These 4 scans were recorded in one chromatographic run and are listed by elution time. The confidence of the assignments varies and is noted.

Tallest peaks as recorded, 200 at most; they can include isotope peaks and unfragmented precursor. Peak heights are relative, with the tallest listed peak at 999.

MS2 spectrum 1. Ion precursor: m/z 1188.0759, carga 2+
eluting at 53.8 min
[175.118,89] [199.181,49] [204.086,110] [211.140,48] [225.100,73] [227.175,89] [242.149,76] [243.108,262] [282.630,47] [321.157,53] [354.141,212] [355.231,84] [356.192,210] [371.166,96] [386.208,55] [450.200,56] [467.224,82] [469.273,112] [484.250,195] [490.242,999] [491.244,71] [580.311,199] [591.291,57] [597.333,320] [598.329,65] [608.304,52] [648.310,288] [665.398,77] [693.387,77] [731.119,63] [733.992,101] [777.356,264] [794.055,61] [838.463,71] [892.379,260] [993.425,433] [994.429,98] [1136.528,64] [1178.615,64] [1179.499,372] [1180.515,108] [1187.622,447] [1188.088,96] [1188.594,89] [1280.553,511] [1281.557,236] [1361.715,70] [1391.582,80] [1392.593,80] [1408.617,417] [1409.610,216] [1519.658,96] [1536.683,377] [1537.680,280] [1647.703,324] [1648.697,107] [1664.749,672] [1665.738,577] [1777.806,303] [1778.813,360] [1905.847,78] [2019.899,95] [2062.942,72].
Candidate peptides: {"LLQNQIQQQTWTDEGTPSMR picked at isotope +1": 0.90}
Matched peaks: 490.242 y4, 1664.749 y14, 1280.553 y11, 993.425 y9, 1408.617 y12, 1536.683 y13, 1179.499 y10, 1778.813 y15 13C, 1647.703 y14-NH3, 597.333 b5, 1777.806 y15, 648.310 y6, 1537.680 y13 13C, 777.356 y7, 243.108 int QN, 892.379 y8, 1281.557 y11 13C, 1409.610 y12 13C, 356.192 int LQN, 580.311 b5-NH3, 484.250 int LQNQ, 469.273 b4, 1648.697 y14-NH3 13C, 994.429 y9 13C, 371.166 int QNQ, 1519.658 y13-NH3, 2019.899 y17, 227.175 b2, 175.118 y1, 355.231 b3, 1392.593 y12-NH3 13C, 1391.582 y12-NH3, 1905.847 y16, 693.387 b6-NH3, 242.149 int LQ, 491.244 y4 13C, 838.463 b7, 1178.615 b10-NH3, 591.291 y5, 199.181 a2

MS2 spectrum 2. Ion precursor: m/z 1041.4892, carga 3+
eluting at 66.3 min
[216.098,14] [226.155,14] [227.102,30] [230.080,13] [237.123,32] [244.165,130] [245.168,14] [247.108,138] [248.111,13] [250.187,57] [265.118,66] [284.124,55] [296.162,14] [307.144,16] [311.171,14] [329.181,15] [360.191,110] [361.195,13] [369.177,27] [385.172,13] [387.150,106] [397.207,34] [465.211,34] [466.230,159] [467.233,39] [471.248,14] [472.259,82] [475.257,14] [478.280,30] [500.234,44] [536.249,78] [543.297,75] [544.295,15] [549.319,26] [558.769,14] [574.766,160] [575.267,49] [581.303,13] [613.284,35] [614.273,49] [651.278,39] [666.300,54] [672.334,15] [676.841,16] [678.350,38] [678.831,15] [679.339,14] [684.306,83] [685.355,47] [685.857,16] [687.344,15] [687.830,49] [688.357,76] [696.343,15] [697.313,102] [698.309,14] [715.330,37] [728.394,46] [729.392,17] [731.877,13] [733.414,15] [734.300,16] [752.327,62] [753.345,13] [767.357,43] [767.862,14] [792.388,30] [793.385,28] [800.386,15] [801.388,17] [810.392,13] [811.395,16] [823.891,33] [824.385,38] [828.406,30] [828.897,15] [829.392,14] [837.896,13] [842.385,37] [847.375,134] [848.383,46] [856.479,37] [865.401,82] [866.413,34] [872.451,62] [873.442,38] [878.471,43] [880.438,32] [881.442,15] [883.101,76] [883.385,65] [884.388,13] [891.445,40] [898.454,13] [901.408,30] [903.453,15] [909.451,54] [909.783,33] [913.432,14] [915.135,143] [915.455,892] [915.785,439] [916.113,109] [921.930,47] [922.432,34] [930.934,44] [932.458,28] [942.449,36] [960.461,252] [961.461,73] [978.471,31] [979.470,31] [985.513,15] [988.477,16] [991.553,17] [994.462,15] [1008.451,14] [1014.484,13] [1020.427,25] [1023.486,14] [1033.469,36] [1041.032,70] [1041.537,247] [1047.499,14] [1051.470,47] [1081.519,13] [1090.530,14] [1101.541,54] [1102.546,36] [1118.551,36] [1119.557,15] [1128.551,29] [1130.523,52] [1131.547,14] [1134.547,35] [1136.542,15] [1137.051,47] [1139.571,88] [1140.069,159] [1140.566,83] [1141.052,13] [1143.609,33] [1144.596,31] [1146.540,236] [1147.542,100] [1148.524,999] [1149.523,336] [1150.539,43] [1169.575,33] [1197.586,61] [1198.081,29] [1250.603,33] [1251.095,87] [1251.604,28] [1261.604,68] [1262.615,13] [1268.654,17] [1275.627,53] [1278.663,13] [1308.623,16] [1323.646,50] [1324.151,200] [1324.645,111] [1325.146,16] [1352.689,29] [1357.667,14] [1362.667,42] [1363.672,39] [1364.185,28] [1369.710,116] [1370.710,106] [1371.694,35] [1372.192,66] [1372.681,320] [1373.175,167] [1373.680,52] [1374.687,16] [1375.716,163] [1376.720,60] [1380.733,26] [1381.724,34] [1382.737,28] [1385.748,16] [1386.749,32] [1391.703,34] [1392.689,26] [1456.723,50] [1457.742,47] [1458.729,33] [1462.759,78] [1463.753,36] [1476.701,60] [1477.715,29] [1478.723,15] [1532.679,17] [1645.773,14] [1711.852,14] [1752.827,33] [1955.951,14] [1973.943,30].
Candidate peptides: {"IC(cam)HSSVYIWPSSDINTIPGELTDASAC(cam)K picked at isotope +1": 0.90}
Matched peaks: 1148.524 y11, 1149.523 y11 13C, 960.461 b8, 1146.540 b9, 574.766 y11++, 847.375 b7, 387.150 int PSSD, 1147.542 b9 13C, 684.306 b6, 865.401 y8, 536.249 y5, 961.461 b8 13C, 1261.604 y12, 752.327 y7, 1476.701 y14, 284.124 b5-H2O++, 666.300 b6-H2O, 1130.523 y11-H2O, 614.273 int PSSDIN, 575.267 y11++ 13C, 921.930 b16-H2O++, 1051.470 y10, 848.383 b7 13C, 930.934 b16++, 500.234 int PSSDI, 1362.667 y13, 1363.672 y13 13C, 651.278 y6, 942.449 b8-H2O, 1033.469 y10-H2O, 1118.551 a9, 613.284 int PGELTD, 465.211 y4, 397.207 int IPGE, 922.432 b16-H2O++ 13C, 978.471 b17-H2O++, 1973.943 b17, 1477.715 y14 13C, 1532.679 b13, 307.144 y2, 988.477 y19++, 994.462 y9, 1478.723 y14 13C2, 1119.557 a9 13C, 329.181 int INT, 1645.773 b14, 1955.951 b17-H2O, 311.171 int INT-H2O, 1081.519 y20++, 1262.615 y12 13C

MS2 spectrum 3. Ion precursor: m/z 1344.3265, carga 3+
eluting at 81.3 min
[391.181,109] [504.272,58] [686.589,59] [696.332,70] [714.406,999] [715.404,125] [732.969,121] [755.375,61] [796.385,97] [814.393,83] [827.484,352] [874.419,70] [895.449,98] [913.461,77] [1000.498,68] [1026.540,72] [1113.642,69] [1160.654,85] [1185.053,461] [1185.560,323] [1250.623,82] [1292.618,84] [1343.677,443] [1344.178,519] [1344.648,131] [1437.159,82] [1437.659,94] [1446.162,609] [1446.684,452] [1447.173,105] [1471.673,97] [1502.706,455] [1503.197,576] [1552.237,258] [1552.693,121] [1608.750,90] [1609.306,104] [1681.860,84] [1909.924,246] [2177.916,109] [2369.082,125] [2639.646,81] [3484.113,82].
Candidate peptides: {"ISIENEQLVIGSYSQPSDSWDKDYDSFVLPLLEDK picked at isotope +1": 0.90}
Matched peaks: 714.406 y6, 1446.162 y25++, 1503.197 y26++ 13C, 1185.053 y20++, 1502.706 y26++, 827.484 y7, 1185.560 y20++ 13C, 1552.237 y27++, 715.404 y6 13C, 2369.082 y20, 1552.693 b27++, 391.181 y3, 796.385 b7-H2O, 1437.659 y25-H2O++ 13C, 1160.654 y10, 1292.618 y22++, 1681.860 y14, 814.393 b7, 1437.159 y25-H2O++, 1026.540 b9, 504.272 y4

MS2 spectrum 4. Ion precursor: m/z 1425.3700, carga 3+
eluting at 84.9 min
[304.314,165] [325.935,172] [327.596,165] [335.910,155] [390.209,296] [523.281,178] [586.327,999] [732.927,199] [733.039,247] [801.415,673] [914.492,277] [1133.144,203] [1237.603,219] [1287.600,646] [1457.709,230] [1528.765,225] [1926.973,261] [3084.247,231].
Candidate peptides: {"QGQIIYNWQGAQSTQDEVAASAILTAQLDEELGGTPVQSR picked at isotope +1": 0.30, "QGQIIYN(deam)WQGAQSTQDEVAASAILTAQLDEELGGTPVQSR": 0.05, "QGQ(deam)IIYNWQGAQSTQDEVAASAILTAQLDEELGGTPVQSR": 0.05}
Matched peaks (top candidate): 586.327 y5, 801.415 y8, 1287.600 y12, 390.209 y3, 914.492 y9, 1926.973 y18, 1457.709 b13-NH3, 1528.765 y14, 523.281 b5-NH3

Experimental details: The material is from Homo sapiens. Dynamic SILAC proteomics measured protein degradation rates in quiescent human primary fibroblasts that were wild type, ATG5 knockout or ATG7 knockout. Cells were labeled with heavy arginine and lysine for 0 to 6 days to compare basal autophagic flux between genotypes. The sample: strain: HCA2-hTert; material: primary fibroblasts; genotype: ATG7 knockout; treatment: heavy SILAC labeling (13C6 Arg, 13C6 Lys); time: 4 days of labeling; medium: SILAC MEM with 15% dialyzed FBS; setting: confluent quiescent culture. Digestion protease: trypsin. Dissociation method: HCD.